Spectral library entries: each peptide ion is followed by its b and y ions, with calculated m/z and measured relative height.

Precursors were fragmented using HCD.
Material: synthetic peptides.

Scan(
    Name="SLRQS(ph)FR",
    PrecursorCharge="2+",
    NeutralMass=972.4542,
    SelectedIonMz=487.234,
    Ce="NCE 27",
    mz_array=[175.119, 201.123, 322.187, 357.224, 387.176, 443.718, 485.283, 489.186, 652.281, 773.345],
    intensity_array=[28, 8, 100, 15, 8, 2, 9, 4, 10, 6],
    assignment=["y1", "b2", "y2", "b3", "y5++", "y6++", "b4", "y3", "b5", "y5"]
)

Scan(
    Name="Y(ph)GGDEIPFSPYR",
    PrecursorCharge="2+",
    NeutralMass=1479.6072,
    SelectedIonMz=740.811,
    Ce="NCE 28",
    mz_array=[175.119, 301.058, 358.080, 383.698, 435.235, 473.107, 522.267, 602.149, 669.336, 715.233, 766.388, 879.472, 1008.515],
    intensity_array=[4, 3, 3, 1, 7, 8, 6, 11, 1, 5, 100, 7, 3],
    assignment=["y1", "b2", "b3", "y6++", "y3", "b4", "y4", "b5", "y5", "b6", "y6", "y7", "y8"]
)

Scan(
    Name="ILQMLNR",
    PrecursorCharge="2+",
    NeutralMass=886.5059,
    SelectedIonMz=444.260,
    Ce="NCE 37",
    mz_array=[175.119, 227.175, 289.162, 355.234, 402.246, 533.286, 661.345, 774.429],
    intensity_array=[34, 11, 17, 3, 28, 61, 100, 44],
    assignment=["y1", "b2", "y2", "b3", "y3", "y4", "y5", "y6"]
)

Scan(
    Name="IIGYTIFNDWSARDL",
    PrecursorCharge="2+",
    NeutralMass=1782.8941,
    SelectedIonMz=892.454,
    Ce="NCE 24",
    mz_array=[227.175, 247.129, 284.197, 403.230, 447.260, 474.267, 548.308, 561.299, 618.804, 661.392, 669.328, 747.378, 750.859, 769.394, 779.370, 808.460, 826.907, 835.912, 862.405, 922.503, 976.448, 1037.530, 1123.517, 1223.609, 1236.601, 1310.642, 1337.648, 1500.712, 1557.733, 1670.817],
    intensity_array=[61, 2, 42, 18, 17, 18, 34, 36, 2, 17, 4, 27, 6, 12, 22, 5, 14, 19, 24, 4, 50, 5, 100, 3, 42, 2, 64, 9, 72, 2],
    assignment=["b2", "y2", "b3", "y3", "b4", "y4", "b5", "y5", "y10++", "b6", "y11++", "y6", "y12++", "b13++", "y13++", "b7", "b14++", "y14++", "y7", "b8", "y8", "b9", "y9", "b10", "y10", "b11", "y11", "y12", "y13", "y14"]
)

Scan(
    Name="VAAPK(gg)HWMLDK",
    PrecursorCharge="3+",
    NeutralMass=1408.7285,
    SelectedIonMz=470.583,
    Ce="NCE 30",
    mz_array=[147.113, 171.113, 242.150, 262.140, 375.224, 506.264, 536.274, 584.800, 620.319, 655.837, 692.344, 829.403, 1071.540, 1168.593],
    intensity_array=[13, 26, 3, 14, 8, 6, 6, 100, 44, 17, 8, 10, 3, 4],
    assignment=["y1", "b2", "b3", "y2", "y3", "y4", "y7++", "y8++", "y9++", "y10++", "y5", "y6", "y7", "y8"]
)

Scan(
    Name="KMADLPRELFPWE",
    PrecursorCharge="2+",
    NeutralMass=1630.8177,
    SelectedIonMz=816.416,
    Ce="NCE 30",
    mz_array=[148.060, 260.143, 331.180, 334.140, 431.193, 446.207, 471.247, 527.789, 559.291, 578.261, 593.816, 601.324, 649.850, 742.890, 812.445, 941.487, 976.489, 1054.571, 1073.542, 1186.625, 1201.640, 1301.652, 1372.690, 1503.730],
    intensity_array=[3, 7, 5, 18, 100, 17, 1, 3, 12, 14, 2, 17, 34, 19, 2, 2, 2, 12, 31, 16, 66, 6, 14, 3],
    assignment=["y1", "b2", "b3", "y2", "y3", "b4", "b8++", "b9++", "b5", "y4", "y9++", "b10++", "b11++", "b12++", "b7", "b8", "y7", "b9", "y8", "y9", "b10", "y10", "y11", "y12"]
)

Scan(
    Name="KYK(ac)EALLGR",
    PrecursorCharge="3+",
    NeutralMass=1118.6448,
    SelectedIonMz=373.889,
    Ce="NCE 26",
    mz_array=[173.116, 175.119, 229.658, 231.639, 232.140, 265.176, 292.166, 296.160, 331.679, 345.224, 458.309, 462.271, 529.346, 591.314, 662.351, 775.435],
    intensity_array=[5, 15, 3, 3, 41, 14, 1, 8, 4, 100, 35, 14, 10, 24, 39, 11],
    assignment=["y3++", "y1", "y4++", "b3++", "y2", "y5++", "b2", "b4++", "b5++", "y3", "y4", "b3", "y5", "b4", "b5", "b6"]
)

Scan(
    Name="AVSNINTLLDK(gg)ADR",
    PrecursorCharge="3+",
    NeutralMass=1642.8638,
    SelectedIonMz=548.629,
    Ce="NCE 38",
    mz_array=[171.113, 175.119, 258.145, 290.146, 361.183, 372.188, 416.220, 472.762, 485.272, 603.321, 718.348, 831.432, 944.516, 1045.564, 1159.607, 1272.691],
    intensity_array=[33, 32, 4, 9, 20, 4, 5, 2, 2, 52, 64, 100, 48, 42, 57, 6],
    assignment=["b2", "y1", "b3", "y2", "y3", "b4", "y6++", "y7++", "b5", "y4", "y5", "y6", "y7", "y8", "y9", "y10"]
)

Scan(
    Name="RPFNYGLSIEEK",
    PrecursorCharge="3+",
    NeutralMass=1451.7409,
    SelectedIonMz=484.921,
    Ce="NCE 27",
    mz_array=[147.113, 254.161, 258.140, 259.645, 276.155, 303.161, 339.672, 368.182, 401.230, 405.198, 424.724, 468.240, 469.745, 515.273, 518.282, 605.314, 678.336, 735.357, 775.420, 848.441, 935.473, 938.483],
    intensity_array=[7, 10, 12, 2, 13, 9, 7, 19, 10, 19, 6, 5, 2, 75, 21, 100, 10, 70, 45, 12, 4, 6],
    assignment=["y1", "b2", "b4++", "y4++", "y2", "y5++", "b5++", "b6++", "b3", "y3", "b7++", "b8++", "y8++", "b4", "y4", "y5", "b5", "b6", "y7", "b7", "b8", "y8"]
)

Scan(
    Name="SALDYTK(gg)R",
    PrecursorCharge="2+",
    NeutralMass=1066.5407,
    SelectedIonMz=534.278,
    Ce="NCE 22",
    mz_array=[159.076, 175.119, 272.160, 341.188, 387.187, 398.701, 417.257, 455.243, 490.762, 518.305, 550.251, 651.298, 681.368, 796.395, 893.436, 909.479],
    intensity_array=[24, 6, 23, 2, 20, 2, 8, 100, 11, 29, 8, 2, 39, 85, 4, 33],
    assignment=["b2", "y1", "b3", "y4++", "b4", "y5++", "y2", "y6++", "y7++", "y3", "b5", "b6", "y4", "y5", "b7", "y6"]
)

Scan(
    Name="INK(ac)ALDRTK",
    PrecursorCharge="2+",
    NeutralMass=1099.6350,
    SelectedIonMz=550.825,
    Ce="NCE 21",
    mz_array=[147.113, 228.134, 248.160, 398.240, 404.262, 437.261, 469.277, 477.772, 494.283, 519.289, 632.373, 697.388, 703.410, 873.515, 954.537, 987.558],
    intensity_array=[34, 80, 7, 55, 61, 44, 21, 18, 100, 35, 30, 40, 71, 45, 35, 10],
    assignment=["y1", "b2", "y2", "b3", "y3", "y7++", "b4", "b8++", "y8++", "y4", "y5", "b6", "y6", "y7", "b8", "y8"]
)